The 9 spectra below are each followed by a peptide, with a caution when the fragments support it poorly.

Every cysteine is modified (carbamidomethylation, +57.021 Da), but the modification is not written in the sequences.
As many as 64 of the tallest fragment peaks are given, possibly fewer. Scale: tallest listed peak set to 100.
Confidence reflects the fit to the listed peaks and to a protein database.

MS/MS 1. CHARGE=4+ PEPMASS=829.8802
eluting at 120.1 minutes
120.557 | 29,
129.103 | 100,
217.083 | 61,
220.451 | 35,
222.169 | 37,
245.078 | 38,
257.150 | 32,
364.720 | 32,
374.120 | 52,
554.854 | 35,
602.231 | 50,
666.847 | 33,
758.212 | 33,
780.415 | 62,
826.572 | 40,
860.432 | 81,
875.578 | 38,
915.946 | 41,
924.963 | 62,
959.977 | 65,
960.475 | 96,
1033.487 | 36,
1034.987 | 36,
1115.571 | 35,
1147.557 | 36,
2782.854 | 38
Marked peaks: 217.08 a2+, 245.08 b2+, 374.12 b3+, 602.23 b5+, 666.85 y11++, 780.42 y14++, 860.43 y15++, 915.95 y16-NH3++, 959.98 y17++, 960.48 y17++ iso1, 1033.49 y18++
Assignment: DEEEVYKMAGVM[Oxidation]AQCGGLECMLNRLAGIR
Assignment confidence: good, 85%
Also possible: other (speculative, 15%)
Chemical formula: C136H226N40O46S5
Precursor error: -7.9 ppm
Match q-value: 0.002

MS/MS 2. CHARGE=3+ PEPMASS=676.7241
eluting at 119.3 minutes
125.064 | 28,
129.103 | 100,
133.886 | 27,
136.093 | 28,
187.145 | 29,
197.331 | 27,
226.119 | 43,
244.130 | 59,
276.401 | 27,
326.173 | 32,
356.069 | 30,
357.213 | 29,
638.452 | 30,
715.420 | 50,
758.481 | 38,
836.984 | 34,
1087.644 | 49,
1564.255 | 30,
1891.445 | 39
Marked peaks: 129.10 y1-H2O+, 226.12 b2-H2O+, 244.13 b2+, 357.21 b3+, 715.42 y13++, 758.48 y7+, 1087.64 y10+
Assignment: DKILETLQSELKLALADK
Assignment confidence: good, 90%
Chemical formula: C90H158N22O30
Precursor error: -0.5 ppm
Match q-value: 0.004

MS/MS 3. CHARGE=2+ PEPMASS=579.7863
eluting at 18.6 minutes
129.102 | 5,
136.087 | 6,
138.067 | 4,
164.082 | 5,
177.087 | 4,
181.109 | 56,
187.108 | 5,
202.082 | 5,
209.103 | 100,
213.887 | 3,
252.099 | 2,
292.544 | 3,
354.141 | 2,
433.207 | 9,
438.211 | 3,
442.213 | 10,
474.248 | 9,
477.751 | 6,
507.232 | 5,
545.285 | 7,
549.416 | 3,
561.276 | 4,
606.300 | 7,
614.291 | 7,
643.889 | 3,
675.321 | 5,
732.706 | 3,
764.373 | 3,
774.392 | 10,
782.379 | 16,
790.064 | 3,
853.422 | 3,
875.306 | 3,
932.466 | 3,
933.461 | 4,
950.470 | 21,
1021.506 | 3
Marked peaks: 545.29 y5+, 614.29 b5+, 764.37 b7-H2O+, 782.38 b7+
Assignment: DWPKSPAMNI
Assignment confidence: speculative, 30%
Also possible: other (fair, 70%)

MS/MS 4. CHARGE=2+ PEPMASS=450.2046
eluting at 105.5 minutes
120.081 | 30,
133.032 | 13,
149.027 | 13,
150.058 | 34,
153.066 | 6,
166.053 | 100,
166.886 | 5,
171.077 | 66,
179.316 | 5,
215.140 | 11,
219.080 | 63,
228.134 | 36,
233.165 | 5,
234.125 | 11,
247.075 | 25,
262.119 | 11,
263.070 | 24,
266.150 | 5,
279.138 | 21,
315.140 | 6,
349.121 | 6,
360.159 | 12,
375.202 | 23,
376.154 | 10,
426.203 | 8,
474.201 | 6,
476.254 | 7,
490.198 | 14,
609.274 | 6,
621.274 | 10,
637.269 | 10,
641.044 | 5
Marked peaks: 120.08 imm F, 166.05 y1+, 215.14 y2-CH4SO+, 219.08 a2+, 228.13 LN internal, 234.13 NF-CO internal, 247.08 b2+, 262.12 NF internal, 279.14 y2+, 360.16 b3+, 375.20 LNF internal, 426.20 y3+, 474.20 b4+, 476.25 y4-CH4SO+, 621.27 b5+
Assignment: DMLNFLM[Oxidation]
Assignment confidence: good, 90%
Chemical formula: C39H62N8O12S2
Precursor error: +2.0 ppm
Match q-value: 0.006

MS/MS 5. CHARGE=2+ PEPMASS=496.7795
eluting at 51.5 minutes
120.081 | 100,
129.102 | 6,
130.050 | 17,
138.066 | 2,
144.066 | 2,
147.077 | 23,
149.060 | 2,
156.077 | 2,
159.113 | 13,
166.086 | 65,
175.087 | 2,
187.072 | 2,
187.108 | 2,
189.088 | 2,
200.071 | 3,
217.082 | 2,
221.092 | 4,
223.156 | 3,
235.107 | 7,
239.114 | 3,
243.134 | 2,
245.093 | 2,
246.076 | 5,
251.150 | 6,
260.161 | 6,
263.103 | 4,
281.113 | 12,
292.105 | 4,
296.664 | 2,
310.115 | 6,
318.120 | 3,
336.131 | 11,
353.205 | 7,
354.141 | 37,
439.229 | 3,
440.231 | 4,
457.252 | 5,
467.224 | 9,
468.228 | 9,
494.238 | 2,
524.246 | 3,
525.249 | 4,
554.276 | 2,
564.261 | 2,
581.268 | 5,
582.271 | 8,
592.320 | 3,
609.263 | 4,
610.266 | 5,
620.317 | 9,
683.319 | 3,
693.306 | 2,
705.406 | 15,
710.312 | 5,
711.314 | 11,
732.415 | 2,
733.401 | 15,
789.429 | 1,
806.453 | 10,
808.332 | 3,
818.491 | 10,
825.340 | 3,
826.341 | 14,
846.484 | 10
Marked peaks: no assignments
Assignment: unidentified

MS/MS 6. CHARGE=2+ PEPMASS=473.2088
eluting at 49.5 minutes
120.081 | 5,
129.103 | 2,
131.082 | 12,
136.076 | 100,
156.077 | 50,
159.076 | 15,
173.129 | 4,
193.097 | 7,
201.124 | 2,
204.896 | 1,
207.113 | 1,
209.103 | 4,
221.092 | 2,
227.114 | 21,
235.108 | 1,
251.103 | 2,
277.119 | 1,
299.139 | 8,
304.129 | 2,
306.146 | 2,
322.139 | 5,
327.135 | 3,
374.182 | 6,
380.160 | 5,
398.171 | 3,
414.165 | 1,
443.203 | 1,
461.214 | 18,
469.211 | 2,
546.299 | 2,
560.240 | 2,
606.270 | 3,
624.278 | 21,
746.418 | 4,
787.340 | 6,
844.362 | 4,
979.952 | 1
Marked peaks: no assignments
Assignment: unidentified

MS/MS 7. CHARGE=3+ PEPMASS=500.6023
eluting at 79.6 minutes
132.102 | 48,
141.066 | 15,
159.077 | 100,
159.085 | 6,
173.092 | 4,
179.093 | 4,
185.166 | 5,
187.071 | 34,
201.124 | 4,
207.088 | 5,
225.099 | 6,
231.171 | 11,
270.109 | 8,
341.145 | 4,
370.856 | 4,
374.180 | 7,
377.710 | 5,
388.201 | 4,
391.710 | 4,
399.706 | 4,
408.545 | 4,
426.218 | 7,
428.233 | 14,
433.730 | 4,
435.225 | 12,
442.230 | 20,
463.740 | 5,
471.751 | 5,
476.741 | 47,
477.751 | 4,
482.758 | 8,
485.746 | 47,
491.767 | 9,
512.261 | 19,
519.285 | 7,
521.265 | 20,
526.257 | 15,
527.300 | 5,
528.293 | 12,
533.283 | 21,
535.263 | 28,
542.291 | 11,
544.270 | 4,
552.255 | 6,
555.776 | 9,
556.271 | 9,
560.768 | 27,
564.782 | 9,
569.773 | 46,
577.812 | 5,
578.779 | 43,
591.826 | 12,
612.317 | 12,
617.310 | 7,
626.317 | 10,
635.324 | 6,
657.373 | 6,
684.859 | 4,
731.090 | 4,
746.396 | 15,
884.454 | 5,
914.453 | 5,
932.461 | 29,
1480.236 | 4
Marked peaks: 132.10 y1+, 159.08 a2+, 173.09 AT internal, 187.07 b2+, 201.12 SL internal, 207.09 HS-H2O internal, 225.10 HS internal, 231.17 y2+, 270.11 b3-H2O+, 341.15 b4-H2O+, 435.23 y8-NH3++, 526.26 b10-H2O++, 535.26 b10++, 569.77 b11-H2O++, 578.78 b11++, 626.32 b12-H2O++, 635.32 b12++, 657.37 y12++, 684.86 b13++, 914.45 b9-H2O+, 932.46 b9+
Assignment: DATAVRNGFHSLVI
Assignment confidence: good, 90%
Chemical formula: C66H106N20O20
Precursor error: -2.8 ppm
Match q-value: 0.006

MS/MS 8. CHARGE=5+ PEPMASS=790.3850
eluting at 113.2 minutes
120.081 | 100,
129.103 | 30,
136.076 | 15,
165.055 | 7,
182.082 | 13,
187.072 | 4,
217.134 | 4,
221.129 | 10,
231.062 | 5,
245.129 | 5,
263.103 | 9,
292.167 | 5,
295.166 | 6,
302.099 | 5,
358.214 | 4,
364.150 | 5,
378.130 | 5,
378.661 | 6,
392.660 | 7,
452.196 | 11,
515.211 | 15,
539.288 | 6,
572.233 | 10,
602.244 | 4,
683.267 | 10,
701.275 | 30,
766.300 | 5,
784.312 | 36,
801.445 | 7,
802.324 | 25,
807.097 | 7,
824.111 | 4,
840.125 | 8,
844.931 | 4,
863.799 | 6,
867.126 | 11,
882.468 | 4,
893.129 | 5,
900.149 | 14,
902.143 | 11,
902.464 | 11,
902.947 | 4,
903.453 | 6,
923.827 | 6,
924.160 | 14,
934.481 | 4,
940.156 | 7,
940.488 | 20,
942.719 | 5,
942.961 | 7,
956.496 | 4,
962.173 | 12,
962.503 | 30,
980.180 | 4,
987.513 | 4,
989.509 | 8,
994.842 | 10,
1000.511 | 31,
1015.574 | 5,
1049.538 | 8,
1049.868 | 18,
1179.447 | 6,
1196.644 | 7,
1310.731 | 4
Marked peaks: 120.08 imm F, 136.08 imm Y, 182.08 y1+, 295.17 y2+, 302.10 DDA internal, 358.21 PFL internal, 378.13 FDD internal, 539.29 y4+, 824.11 y19+++, 867.13 y20+++, 882.47 y7+, 900.15 y21+++, 923.83 y22+++, 924.16 y22+++ iso1, 962.17 y23+++, 962.50 y23+++ iso1, 1000.51 y24+++, 1049.54 y25+++, 1049.87 y25+++ iso1, 1196.64 y9+
Assignment: [Acetyl]-MADK[GG]EAFDDAVEERVINEEYKIWKKNTPFLY
Assignment confidence: fair, 75%
Also possible: [Acetyl]-MADKEAFDDAVEERVINEEYK[GG]IWKKNTPFLY (speculative, 10%); other (speculative, 15%)
The peaks do not settle the modification site.

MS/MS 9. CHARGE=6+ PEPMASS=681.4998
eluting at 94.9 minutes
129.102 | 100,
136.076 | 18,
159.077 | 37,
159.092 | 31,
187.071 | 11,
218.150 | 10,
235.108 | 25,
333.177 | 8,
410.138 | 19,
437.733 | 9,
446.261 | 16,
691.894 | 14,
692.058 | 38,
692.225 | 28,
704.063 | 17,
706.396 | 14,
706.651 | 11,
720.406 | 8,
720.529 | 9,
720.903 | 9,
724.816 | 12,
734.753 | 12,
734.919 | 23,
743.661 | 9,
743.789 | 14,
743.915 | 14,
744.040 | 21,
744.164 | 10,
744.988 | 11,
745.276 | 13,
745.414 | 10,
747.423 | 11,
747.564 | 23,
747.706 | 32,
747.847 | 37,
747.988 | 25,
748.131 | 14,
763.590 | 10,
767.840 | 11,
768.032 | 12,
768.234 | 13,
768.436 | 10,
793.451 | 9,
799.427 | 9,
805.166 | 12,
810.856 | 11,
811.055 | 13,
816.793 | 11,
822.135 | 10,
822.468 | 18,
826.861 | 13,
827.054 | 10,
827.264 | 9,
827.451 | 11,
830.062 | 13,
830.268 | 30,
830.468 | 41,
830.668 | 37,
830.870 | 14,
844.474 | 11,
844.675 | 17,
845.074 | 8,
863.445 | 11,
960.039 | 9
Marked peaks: 136.08 imm Y, 218.15 y2+, 235.11 a2+, 333.18 y3+, 410.14 b3+, 446.26 y4+
Assignment: DFM[Oxidation]LYAKPCCAVDPIENEEDRKKAVSNINTLLDKA
Assignment confidence: tentative, 60%
Also possible: other (tentative, 40%)

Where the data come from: Digestion was done with Asp-N. Data were collected with HCD fragmentation on Orbitrap Exploris 480.